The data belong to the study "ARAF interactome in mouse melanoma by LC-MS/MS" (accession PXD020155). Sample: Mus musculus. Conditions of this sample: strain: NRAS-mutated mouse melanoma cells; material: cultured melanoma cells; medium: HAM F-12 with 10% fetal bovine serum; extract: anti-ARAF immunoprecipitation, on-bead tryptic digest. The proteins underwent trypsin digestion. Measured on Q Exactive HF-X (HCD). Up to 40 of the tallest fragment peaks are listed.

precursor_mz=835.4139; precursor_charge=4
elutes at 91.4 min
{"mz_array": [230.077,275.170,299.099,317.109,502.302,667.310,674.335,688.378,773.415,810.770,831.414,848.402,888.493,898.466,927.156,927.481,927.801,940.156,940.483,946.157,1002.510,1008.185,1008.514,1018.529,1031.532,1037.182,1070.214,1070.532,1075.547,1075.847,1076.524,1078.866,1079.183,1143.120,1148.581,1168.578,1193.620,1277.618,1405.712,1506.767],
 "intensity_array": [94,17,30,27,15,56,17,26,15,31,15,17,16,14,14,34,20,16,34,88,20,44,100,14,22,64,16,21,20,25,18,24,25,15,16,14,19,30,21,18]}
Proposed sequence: NDSWGSFDLRAAIVYHTKEMESIWNLQK
Conf.: near certain, 99%
PTMs: none
Chemical formula: C150H224N40O45S
Monoisotopic mass: 3337.6190 Da
Precursor mass error: +2.2 ppm
Bond coverage: 15 of 27
Source protein: FMR1-interacting protein NUFIP2 (Nufip2, Q5F2E7)
Organism: Mus musculus
Neutral mass: 3337.626 Da
Stretches of unproven order: S6-D8, L9-Y15, M20-E21, S22-I23, N25-L26, Q27-K28
Peaks accounted for:
mz,ion
230.077,b2
275.170,y2
299.099,b3-H2O
317.109,b3
502.302,y4
688.378,y5
810.770,y20+++
848.402,b15++
888.493,y7
927.156,y23+++
946.157,y24+++
1008.185,y25+++
1008.514,y25+++ isotope
1037.182,y26+++
1075.547,y27+++
1148.581,y9
1277.618,y10
1405.712,y11
1506.767,y12